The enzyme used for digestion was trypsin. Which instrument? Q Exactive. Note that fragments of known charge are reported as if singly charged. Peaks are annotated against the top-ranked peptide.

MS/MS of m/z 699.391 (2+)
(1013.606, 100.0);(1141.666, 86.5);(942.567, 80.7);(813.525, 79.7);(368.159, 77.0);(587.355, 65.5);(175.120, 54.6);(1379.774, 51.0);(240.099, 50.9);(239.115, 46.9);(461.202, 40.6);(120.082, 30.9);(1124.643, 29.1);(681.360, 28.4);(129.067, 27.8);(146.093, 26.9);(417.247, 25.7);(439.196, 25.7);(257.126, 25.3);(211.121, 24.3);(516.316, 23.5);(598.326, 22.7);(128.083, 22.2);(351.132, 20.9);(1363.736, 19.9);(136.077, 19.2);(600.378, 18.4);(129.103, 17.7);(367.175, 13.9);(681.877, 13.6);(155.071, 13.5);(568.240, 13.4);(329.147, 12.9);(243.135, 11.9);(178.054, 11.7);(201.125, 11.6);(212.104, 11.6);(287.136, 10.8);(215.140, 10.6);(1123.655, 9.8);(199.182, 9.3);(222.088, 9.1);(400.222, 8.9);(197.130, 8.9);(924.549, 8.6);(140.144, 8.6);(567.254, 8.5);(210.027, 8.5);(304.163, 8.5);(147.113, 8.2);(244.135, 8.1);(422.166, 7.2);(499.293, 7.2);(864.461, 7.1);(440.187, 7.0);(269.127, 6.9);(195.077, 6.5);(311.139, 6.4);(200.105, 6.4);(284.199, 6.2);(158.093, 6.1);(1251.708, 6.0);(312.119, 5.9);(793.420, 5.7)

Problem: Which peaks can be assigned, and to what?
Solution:
| m/z | ion |
|---|---|
| 158.093 | y1-NH3 |
| 175.120 | y1 |
| 200.105 | int(QA) |
| 215.140 | int(EL-CO) |
| 239.115 | b2-H2O |
| 240.099 | b2-NH3 |
| 243.135 | int(EL) |
| 257.126 | b2 |
| 284.199 | int(LAV) |
| 287.136 | y2-NH3 |
| 304.163 | y2 |
| 311.139 | int(QAE-H2O) |
| 329.147 | int(QAE) |
| 367.175 | b3-H2O |
| 368.159 | b3-NH3 |
| 400.222 | y3-NH3 |
| 417.247 | y3 |
| 439.196 | b4-NH3 |
| 499.293 | y4-NH3 |
| 516.316 | y4 |
| 567.254 | b5-H2O |
| 568.240 | b5-NH3 |
| 587.355 | y5 |
| 793.420 | b7-H2O |
| 813.525 | y7 |
| 864.461 | b8-H2O |
| 924.549 | y8-H2O |
| 942.567 | y8 |
| 1013.606 | y9 |
| 1123.655 | y10-H2O |
| 1124.643 | y10-NH3 |
| 1141.666 | y10 |
| 1251.708 | y11-H2O |

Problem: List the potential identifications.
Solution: QQQAELLAVIER (99%)

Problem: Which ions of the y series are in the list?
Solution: y1, y2, y3, y4, y5, y7, y8, y9 and y10.